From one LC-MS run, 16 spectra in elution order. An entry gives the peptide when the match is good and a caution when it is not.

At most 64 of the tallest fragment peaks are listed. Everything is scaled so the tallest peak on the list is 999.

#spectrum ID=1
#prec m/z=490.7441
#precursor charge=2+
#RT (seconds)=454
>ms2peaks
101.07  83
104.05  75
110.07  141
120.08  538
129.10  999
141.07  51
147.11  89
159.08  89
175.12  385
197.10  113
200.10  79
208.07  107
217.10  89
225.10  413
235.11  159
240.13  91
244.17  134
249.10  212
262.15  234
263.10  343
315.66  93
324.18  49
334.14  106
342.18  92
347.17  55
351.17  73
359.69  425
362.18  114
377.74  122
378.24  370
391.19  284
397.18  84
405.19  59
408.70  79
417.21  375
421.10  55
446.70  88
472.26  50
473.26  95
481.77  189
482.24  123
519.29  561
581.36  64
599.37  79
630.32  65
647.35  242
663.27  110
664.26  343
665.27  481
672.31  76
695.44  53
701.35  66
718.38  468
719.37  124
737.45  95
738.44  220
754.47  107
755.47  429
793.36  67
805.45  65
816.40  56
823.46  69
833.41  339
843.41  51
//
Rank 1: FDAQKESR
Confidence: secure
Next best: none close
Formula: C41H65N13O15
Share of listed intensity explained: 41%
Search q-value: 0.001
Stretches of unproven order: none
Fragment annotation: 101.07 imm. Q, 120.08 imm. F, 175.12 y1, 200.10 internal AQ, 235.11 a2, 262.15 y2, 263.10 b2, 315.66 y5-NH3²⁺, 324.18 y5²⁺, 334.14 b3, 359.69 y6²⁺, 391.19 y3, 408.70 y7-NH3²⁺, 417.21 y7²⁺, 482.24 p-NH3²⁺, 519.29 y4, 630.32 y5-NH3, 718.38 y6, 833.41 y7

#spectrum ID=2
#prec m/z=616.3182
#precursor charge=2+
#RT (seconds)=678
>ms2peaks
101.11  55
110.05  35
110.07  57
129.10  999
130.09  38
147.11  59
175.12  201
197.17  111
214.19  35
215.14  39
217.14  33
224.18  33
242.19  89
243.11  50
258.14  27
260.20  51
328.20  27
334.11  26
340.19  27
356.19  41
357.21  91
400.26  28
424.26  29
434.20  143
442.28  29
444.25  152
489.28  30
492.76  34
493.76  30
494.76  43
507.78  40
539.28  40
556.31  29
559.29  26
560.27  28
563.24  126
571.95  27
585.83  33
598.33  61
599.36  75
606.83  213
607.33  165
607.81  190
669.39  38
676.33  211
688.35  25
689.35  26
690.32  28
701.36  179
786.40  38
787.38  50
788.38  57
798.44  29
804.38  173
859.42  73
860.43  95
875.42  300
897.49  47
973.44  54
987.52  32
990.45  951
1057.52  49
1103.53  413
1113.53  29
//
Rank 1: KIDAQLESGDR
Confidence: secure
Next best: none close
Formula: C50H86N16O20
Share of listed intensity explained: 48%
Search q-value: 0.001
Stretches of unproven order: S8-D10
Fragment annotation: 101.11 a1, 175.12 y1, 214.19 a2, 224.18 b2-H2O, 242.19 b2, 340.19 b3-NH3, 434.20 y4, 539.28 b5-NH3, 556.31 b5, 563.24 y5, 607.81 p-NH3²⁺, 669.39 b6, 676.33 y6, 798.44 b7, 804.38 y7, 875.42 y8, 990.45 y9, 1057.52 b10, 1103.53 y10

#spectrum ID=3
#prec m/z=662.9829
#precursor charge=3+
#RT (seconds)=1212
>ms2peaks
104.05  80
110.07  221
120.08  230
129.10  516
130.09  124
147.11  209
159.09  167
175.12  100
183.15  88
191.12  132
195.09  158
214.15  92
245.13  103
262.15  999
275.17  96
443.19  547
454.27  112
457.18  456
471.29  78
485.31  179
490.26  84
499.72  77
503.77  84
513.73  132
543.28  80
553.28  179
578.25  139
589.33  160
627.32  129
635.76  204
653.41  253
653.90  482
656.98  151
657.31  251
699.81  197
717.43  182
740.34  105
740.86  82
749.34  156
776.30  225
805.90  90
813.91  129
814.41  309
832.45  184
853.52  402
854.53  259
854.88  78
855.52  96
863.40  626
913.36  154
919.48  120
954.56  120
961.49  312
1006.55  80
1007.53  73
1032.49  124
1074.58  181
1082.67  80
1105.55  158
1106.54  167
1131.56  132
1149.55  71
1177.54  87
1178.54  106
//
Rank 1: unassigned

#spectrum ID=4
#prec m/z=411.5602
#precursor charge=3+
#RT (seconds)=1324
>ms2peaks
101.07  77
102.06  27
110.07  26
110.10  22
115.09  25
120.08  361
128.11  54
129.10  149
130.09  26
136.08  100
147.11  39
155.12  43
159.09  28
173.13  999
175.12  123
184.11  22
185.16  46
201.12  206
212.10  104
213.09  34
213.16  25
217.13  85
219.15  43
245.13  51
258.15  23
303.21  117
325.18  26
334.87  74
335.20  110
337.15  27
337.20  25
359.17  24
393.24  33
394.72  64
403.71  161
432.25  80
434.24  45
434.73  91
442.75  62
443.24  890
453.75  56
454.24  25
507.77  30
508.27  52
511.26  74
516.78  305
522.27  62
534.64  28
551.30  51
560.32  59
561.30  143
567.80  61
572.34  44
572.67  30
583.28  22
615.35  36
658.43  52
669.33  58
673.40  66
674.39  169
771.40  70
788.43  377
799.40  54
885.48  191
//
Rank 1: TVFPNLQ[Deamidated]EKR
Confidence: favoured
Next best: TVFPN[Deamidated]LQEKR [outside chance]
Fragment annotation (best match): 102.06 imm. E, 120.08 imm. F, 173.13 a2, 175.12 y1, 184.11 internal PN-CO, 201.12 b2, 212.10 internal PN, 217.13 internal FP-CO, 245.13 internal FP, 258.15 internal EK, 303.21 y2, 325.18 internal PNL, 359.17 internal FPN, 394.72 y6²⁺, 432.25 y3, 434.24 y7-H2O²⁺, 434.73 y7-NH3²⁺, 443.24 y7²⁺, 507.77 y8-H2O²⁺, 508.27 y8-NH3²⁺, 516.78 y8²⁺, 561.30 y4, 583.28 internal PNLQ[Deamidated]E, 674.39 y5, 771.40 y6-NH3, 788.43 y6, 885.48 y7

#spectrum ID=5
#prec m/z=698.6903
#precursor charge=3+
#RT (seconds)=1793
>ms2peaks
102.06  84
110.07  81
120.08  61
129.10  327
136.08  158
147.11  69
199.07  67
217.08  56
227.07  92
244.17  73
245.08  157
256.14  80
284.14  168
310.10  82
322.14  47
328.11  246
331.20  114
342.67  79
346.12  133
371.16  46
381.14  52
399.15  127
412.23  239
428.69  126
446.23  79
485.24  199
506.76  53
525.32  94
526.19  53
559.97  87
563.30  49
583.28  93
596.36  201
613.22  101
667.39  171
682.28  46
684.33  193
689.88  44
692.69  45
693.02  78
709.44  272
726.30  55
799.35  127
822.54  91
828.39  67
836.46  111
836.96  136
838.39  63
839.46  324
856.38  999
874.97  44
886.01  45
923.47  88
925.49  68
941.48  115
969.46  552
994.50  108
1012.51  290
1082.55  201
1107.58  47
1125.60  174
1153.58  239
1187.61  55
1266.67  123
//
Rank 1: EDTAPWKIAIIGDTHDSPK
Confidence: secure
Next best: none close
Formula: C93H144N24O31
Share of listed intensity explained: 82%
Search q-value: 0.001
Stretches of unproven order: E1-D2, P5-K7
Fragment annotation: 102.06 a1, 110.07 imm. H, 129.10 y1-H2O, 147.11 y1, 217.08 a2, 227.07 b2-H2O, 244.17 y2, 245.08 b2, 256.14 internal PW-CO, 284.14 internal PW, 328.11 b3-H2O, 331.20 y3, 342.67 y6²⁺, 346.12 b3, 399.15 b4-H2O, 412.23 internal PWK, 428.69 y8²⁺, 446.23 y4, 485.24 y9²⁺, 506.76 b9²⁺, 525.32 internal PWKI, 563.30 b10²⁺, 583.28 y5, 596.36 internal PWKIA, 684.33 y6, 692.69 p-H2O³⁺, 693.02 p-H2O³⁺ isotope, 709.44 internal PWKIAI, 799.35 y7, 828.39 b7, 839.46 y15²⁺, 856.38 y8, 874.97 y16²⁺, 923.47 b8-H2O, 925.49 y17²⁺, 941.48 b8, 969.46 y9, 994.50 b9-H2O, 1012.51 b9, 1082.55 y10, 1107.58 b10-H2O, 1125.60 b10, 1153.58 y11, 1266.67 y12

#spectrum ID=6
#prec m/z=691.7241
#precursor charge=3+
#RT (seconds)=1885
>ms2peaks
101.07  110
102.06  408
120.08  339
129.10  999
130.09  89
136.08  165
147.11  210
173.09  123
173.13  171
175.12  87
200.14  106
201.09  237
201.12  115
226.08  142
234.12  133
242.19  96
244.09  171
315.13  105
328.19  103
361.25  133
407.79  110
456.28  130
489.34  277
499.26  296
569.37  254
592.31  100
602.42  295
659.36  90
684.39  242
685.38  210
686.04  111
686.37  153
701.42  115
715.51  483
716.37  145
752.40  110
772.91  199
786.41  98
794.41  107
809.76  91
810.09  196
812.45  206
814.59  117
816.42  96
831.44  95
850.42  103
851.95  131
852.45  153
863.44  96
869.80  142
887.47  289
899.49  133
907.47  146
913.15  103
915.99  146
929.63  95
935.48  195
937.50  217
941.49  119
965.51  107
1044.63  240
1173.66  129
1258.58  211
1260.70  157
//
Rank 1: KIDVIDQSEDDVLIKTLK with an M+1 precursor
Confidence: secure
Next best: none close
Formula: C91H158N22O32
Share of listed intensity explained: 52%
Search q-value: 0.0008
Stretches of unproven order: K1-I2, D3-V4, T16-L17
Fragment annotation: 101.07 imm. Q, 102.06 imm. E, 129.10 y1-H2O, 130.09 y1-NH3, 147.11 y1, 242.19 b2, 328.19 internal IDV, 361.25 y3, 407.79 y7²⁺, 456.28 b4, 489.34 y4, 569.37 b5, 602.42 y5, 684.39 b6, 685.38 p-H2O³⁺, 686.37 y12-NH3²⁺, 715.51 y6, 752.40 y13²⁺, 812.45 b7, 814.59 y7, 899.49 b8, 907.47 y16-NH3²⁺, 915.99 y16²⁺, 1044.63 y9, 1173.66 y10, 1258.58 b11, 1260.70 y11

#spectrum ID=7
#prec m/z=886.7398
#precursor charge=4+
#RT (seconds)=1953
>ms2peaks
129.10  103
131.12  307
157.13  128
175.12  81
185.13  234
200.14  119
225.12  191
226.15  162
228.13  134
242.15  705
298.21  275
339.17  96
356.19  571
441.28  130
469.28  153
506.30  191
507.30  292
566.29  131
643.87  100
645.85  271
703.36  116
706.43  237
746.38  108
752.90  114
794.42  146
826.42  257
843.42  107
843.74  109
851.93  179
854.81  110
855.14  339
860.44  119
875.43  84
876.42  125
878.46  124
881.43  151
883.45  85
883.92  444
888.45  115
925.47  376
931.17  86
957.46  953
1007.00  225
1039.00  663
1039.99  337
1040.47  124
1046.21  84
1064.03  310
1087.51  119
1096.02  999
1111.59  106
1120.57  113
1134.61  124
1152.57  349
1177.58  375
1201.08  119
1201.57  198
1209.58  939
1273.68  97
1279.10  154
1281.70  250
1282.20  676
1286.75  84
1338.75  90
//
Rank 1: no confident match

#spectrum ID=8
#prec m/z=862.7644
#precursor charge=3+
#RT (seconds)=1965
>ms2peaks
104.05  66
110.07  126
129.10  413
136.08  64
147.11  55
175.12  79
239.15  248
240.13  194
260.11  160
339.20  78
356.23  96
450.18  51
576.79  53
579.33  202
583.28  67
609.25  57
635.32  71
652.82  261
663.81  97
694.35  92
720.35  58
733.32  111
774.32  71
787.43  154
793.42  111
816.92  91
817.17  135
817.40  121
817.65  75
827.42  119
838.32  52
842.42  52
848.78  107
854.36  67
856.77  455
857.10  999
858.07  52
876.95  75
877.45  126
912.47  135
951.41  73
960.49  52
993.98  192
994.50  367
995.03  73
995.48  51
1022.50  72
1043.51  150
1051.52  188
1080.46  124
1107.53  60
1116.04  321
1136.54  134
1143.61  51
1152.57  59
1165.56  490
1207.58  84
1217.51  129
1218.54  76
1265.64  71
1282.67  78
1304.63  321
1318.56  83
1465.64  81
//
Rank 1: no reliable match

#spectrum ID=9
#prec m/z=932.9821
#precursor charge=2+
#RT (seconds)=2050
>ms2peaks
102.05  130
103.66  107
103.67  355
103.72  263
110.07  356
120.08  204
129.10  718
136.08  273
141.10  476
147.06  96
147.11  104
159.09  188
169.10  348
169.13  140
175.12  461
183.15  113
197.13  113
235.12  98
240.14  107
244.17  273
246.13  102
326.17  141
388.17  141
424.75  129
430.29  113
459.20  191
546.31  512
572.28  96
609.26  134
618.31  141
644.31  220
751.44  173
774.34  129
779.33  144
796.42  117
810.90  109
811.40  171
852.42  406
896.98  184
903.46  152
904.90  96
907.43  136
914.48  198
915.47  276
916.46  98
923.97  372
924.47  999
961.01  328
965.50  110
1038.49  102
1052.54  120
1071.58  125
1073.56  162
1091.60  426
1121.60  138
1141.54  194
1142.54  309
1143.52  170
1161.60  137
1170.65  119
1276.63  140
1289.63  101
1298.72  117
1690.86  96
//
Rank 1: C[Propionamide]VNALSDWFKAEVRR
Confidence: favoured
Next best: none close
Fragment annotation: 102.05 imm. E, 120.08 imm. F, 147.06 a1, 159.09 imm. W, 175.12 y1, 246.13 a2, 388.17 b3, 430.29 y3, 459.20 b4, 546.31 y8²⁺, 572.28 b5, 618.31 b10²⁺, 774.34 b7, 796.42 y13²⁺, 923.97 p-H2O²⁺, 924.47 p-NH3²⁺, 1091.60 y8, 1276.63 y10-NH3, 1690.86 b14

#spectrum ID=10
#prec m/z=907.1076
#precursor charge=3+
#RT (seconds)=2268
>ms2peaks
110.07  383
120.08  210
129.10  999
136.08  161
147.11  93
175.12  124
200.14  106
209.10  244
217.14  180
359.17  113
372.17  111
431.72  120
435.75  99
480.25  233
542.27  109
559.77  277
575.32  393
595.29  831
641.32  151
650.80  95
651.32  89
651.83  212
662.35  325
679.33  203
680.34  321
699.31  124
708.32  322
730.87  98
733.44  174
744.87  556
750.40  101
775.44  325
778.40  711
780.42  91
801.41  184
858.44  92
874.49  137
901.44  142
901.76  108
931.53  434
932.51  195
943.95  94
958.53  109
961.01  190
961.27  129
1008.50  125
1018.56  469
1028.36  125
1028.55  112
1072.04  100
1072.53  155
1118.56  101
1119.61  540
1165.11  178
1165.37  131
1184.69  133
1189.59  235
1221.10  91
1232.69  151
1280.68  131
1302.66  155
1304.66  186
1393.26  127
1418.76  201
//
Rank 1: FMNALQKFYLLDEEDYPC[Propionamide]RPR
Confidence: outside chance
Next best: none close
Fragment annotation: 120.08 imm. F, 136.08 imm. Y, 175.12 y1, 431.72 y6²⁺, 901.44 p-NH3³⁺, 943.95 y14²⁺, 1221.10 y19²⁺

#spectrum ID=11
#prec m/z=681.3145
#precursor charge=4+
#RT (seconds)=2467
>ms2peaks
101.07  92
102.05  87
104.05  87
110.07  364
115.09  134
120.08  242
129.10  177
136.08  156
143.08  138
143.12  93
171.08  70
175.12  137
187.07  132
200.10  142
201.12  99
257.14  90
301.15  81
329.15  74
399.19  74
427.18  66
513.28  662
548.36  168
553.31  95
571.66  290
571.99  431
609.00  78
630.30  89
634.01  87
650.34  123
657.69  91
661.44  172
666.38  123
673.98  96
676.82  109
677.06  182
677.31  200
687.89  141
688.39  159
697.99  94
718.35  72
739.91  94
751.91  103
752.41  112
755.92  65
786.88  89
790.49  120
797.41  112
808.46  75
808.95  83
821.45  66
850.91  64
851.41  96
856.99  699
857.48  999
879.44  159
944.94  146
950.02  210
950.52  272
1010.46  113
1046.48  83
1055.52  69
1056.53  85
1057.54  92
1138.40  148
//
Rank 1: QSDLSTAMGMGAHFC[Propionamide]GFIFHPGSPR
Confidence: outside chance
Next best: none close
Fragment annotation: 101.07 a1, 104.05 imm. M, 110.07 imm. H, 120.08 imm. F, 175.12 y1, 200.10 y4-NH3²⁺, 257.14 y5²⁺, 427.18 b4-NH3, 513.28 y5, 630.30 y17³⁺, 650.34 y6, 673.98 y18³⁺, 676.82 p-H2O⁴⁺, 677.06 p-NH3⁴⁺, 677.31 p-NH3⁴⁺ isotope, 718.35 y12²⁺, 786.88 y13²⁺, 797.41 y7, 850.91 y15²⁺, 851.41 y15²⁺ isotope, 944.94 y17²⁺, 1010.46 y18²⁺

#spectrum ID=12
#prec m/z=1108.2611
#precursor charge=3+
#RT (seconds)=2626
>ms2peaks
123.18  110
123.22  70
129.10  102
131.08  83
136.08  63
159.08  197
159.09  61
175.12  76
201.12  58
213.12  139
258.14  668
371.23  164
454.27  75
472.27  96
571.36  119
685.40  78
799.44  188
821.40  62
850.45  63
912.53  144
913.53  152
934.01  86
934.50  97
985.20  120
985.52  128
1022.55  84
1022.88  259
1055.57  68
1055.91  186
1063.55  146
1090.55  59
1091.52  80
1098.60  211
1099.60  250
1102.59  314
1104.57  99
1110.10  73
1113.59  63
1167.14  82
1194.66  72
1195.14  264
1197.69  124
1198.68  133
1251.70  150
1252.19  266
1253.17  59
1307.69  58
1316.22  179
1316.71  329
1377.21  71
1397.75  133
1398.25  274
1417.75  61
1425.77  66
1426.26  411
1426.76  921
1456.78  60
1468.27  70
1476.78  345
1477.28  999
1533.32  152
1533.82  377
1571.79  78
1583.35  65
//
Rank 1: SAVLTGYELGLSRYLKN[Deamidated]GSDVWLNNPVVTR
Confidence: secure
Next best: none close
Formula: C149H236N40O46
Share of listed intensity explained: 83%
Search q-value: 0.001
Stretches of unproven order: S1-A2, G10-L11, S12-L15, G18-D20, P26-T29
Fragment annotation: 131.08 a2, 136.08 imm. Y, 159.08 b2, 159.09 imm. W, 175.12 y1, 201.12 internal LS, 258.14 b3, 371.23 b4, 454.27 b5-H2O, 472.27 b5, 571.36 y5, 685.40 y6, 799.44 y7, 821.40 b8, 850.45 y15²⁺, 912.53 y8, 913.53 y8 isotope, 934.01 b17²⁺, 934.50 b9, 1022.55 y27³⁺, 1022.88 y27³⁺ isotope, 1055.57 y28³⁺, 1055.91 y28³⁺ isotope, 1063.55 b20²⁺, 1098.60 y9, 1102.59 p-NH3³⁺, 1104.57 b21-NH3²⁺, 1110.10 y19²⁺, 1195.14 y21²⁺, 1197.69 y10, 1198.68 y10 isotope, 1251.70 y22²⁺, 1307.69 y23-NH3²⁺, 1316.22 y23²⁺, 1316.71 y23²⁺ isotope, 1397.75 y24²⁺, 1398.25 y24²⁺ isotope, 1417.75 y25-NH3²⁺, 1426.26 y25²⁺, 1426.76 y25²⁺ isotope, 1456.78 y13, 1468.27 y26-NH3²⁺, 1476.78 y26²⁺, 1477.28 y26²⁺ isotope, 1533.32 y27²⁺, 1533.82 y27²⁺ isotope, 1571.79 y14

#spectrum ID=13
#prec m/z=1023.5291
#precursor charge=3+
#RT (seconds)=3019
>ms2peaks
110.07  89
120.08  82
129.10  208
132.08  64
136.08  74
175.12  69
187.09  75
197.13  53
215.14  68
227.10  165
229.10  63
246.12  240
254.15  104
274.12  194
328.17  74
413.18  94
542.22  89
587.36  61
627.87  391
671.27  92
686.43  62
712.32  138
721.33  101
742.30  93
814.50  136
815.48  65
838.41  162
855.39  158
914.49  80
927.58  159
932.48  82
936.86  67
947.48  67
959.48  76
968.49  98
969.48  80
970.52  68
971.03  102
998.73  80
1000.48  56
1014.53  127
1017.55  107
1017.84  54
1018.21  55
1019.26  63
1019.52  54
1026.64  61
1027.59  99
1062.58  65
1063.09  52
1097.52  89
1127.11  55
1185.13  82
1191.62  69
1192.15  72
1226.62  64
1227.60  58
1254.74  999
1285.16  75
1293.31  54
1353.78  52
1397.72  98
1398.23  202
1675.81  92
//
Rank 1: SWPEWEEALLEENTVPMVIQVNGKLR with an M+1 precursor
Confidence: probable
Next best: SWPEWEEALLEEN[Deamidated]TVPMVIQVNGKLR [outside chance]
Formula: C138H215N35O42S
Share of listed intensity explained: 48%
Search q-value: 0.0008
Stretches of unproven order: S1-W2, P3-W5, A8-L9, L10-T14, P16-M17, N22-L25
Fragment annotation (best match): 175.12 y1, 246.12 a2, 274.12 b2, 328.17 internal VPM, 413.18 internal WPE, 542.22 internal PEWE, 587.36 y5, 627.87 y11²⁺, 671.27 internal PEWEE, 686.43 y6, 742.30 internal PEWEEA, 814.50 y7, 927.58 y8, 970.52 y17²⁺, 1026.64 y9, 1062.58 y19²⁺, 1127.11 y20²⁺, 1191.62 y21²⁺, 1254.74 y11, 1353.78 y12, 1397.72 y24²⁺, 1398.23 y24²⁺ isotope

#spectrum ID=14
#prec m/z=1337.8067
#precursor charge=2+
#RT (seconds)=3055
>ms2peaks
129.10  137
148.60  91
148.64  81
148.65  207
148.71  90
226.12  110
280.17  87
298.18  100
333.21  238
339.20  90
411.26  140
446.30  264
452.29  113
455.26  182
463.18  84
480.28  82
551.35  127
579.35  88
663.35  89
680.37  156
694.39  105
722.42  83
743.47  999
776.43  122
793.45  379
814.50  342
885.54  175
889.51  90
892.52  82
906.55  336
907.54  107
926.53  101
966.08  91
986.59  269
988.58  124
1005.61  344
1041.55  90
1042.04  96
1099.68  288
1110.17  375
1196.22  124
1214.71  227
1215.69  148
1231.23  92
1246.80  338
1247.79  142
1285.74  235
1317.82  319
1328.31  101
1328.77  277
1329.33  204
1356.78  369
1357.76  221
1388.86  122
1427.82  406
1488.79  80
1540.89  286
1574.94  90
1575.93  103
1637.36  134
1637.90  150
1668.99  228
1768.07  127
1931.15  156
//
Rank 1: VIAGNPQLLVKLAAADITAAPTVLSVK with an M+1 precursor
Confidence: secure
Next best: none close
Formula: C122H213N31O35
Share of listed intensity explained: 77%
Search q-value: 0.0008
Stretches of unproven order: V1-I2, A3-N5, P6-Q7, P21-V23, S25-K27
Fragment annotation: 129.10 y1-H2O, 226.12 internal PQ, 280.17 internal PTV-H2O, 298.18 internal PTV, 333.21 y3, 339.20 internal PQL, 411.26 internal PTVL, 446.30 y4, 452.29 internal PQLL, 455.26 b5, 663.35 b7-NH3, 680.37 b7, 743.47 y7, 776.43 b8-NH3, 793.45 b8, 814.50 y8, 885.54 y9, 889.51 b9-NH3, 906.55 b9, 966.08 b20²⁺, 986.59 y10, 988.58 b10-NH3, 1005.61 b10, 1099.68 y11, 1110.17 y22²⁺, 1214.71 y12, 1231.23 y25²⁺, 1246.80 b12, 1285.74 y13, 1317.82 b13, 1328.31 p-H2O²⁺, 1328.77 p-NH3²⁺, 1356.78 y14, 1388.86 b14, 1427.82 y15, 1540.89 y16, 1574.94 b16, 1575.93 b16 isotope, 1668.99 y17, 1768.07 y18, 1931.15 b20

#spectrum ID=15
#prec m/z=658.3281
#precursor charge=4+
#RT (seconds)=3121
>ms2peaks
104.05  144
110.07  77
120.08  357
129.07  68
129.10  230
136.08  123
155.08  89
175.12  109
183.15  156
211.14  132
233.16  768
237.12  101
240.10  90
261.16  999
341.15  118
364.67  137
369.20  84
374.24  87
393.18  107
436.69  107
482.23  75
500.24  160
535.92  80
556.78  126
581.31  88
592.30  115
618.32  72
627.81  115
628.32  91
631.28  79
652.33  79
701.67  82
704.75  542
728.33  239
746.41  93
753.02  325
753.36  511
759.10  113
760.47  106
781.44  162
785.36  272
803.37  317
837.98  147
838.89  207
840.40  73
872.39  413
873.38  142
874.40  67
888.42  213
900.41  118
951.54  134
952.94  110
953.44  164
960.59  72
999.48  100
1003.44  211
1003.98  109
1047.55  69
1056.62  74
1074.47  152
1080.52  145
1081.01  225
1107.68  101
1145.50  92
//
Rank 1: LFIPGPTEVAPEVLAAMSGPMMGHR plus a sodium ion in place of a proton (+21.982 Da), site not determined
Confidence: probable
Next best: none close
Fragment annotation: 104.05 imm. M, 110.07 imm. H, 120.08 imm. F, 155.08 internal PG, 175.12 y1, 183.15 internal IP-CO, 211.14 internal IP, 233.16 a2, 261.16 b2, 364.67 y6²⁺, 369.20 y3, 374.24 b3, 393.18 y7²⁺, 436.69 y8²⁺, 482.23 internal PGPTE, 500.24 y4, 535.92 y15³⁺, 631.28 y5, 701.67 y20³⁺, 728.33 y6, 753.02 y22³⁺, 753.36 y22³⁺ isotope, 785.36 y7, 803.37 y15²⁺, 838.89 y16²⁺, 872.39 y8, 888.42 y17²⁺, 952.94 y18²⁺, 953.44 y18²⁺ isotope, 1003.44 y9, 1074.47 y10, 1145.50 y11

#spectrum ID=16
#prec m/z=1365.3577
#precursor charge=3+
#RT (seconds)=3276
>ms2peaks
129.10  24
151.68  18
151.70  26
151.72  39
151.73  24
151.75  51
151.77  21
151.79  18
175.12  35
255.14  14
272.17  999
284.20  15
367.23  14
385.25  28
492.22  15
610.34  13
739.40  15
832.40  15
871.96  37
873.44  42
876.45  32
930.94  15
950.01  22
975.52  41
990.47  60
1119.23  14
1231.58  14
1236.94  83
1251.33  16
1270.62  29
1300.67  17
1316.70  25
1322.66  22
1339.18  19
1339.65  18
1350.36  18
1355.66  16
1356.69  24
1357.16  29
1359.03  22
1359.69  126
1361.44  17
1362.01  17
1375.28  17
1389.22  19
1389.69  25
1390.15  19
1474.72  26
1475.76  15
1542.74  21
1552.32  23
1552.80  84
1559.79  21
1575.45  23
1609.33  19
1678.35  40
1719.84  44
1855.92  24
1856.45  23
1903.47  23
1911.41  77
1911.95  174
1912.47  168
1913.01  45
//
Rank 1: LGITPQEHVNNITGQ[Deamidated]FLALWDRLGISNDGWASTTDPR
Confidence: uncertain
Next best: LGITPQEHVNNITGQFLALWDRLGISNDGWASTTDPR with an M+1 precursor [outside chance]
Fragment annotation (best match): 175.12 y1, 255.14 y2-NH3, 272.17 y2, 284.20 b3, 367.23 b4-H2O, 385.25 b4, 492.22 internal PQEH, 610.34 b6, 739.40 b7, 873.44 y16²⁺, 876.45 b8, 930.94 y17²⁺, 975.52 b9, 990.47 y9, 1300.67 b23-H2O²⁺, 1316.70 b12, 1339.18 y24²⁺, 1359.69 p-NH3³⁺, 1389.69 y25²⁺, 1552.80 b28²⁺, 1678.35 y30²⁺, 1911.95 b35²⁺

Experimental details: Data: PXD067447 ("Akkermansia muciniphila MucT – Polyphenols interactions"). In terms of species, the sample is from Akkermansia muciniphila ATCC BAA-835. Protease for the digest: trypsin. The peptide ions were fragmented by HCD; the mass spectrometer was Orbitrap Exploris 480.